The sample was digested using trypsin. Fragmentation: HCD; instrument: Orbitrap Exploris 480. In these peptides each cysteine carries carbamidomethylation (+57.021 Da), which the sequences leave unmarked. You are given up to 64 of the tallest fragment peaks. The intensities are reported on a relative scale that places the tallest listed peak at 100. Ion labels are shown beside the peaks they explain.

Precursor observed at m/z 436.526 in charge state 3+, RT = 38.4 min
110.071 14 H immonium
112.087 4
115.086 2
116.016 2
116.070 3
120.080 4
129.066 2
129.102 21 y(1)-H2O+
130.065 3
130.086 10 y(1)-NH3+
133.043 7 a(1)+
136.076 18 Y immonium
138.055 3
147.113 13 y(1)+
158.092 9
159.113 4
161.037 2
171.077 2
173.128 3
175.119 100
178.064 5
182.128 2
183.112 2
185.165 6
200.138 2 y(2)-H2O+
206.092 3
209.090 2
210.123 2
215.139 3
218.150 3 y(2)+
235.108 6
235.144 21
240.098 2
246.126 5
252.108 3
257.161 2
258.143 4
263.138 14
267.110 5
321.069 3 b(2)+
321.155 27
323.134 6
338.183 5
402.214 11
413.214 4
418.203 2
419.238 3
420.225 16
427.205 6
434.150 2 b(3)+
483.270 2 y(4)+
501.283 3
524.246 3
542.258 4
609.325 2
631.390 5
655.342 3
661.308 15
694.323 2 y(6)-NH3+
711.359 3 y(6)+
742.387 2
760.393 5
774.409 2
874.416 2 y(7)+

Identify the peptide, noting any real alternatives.
1. CCLYNNHQAK, very strong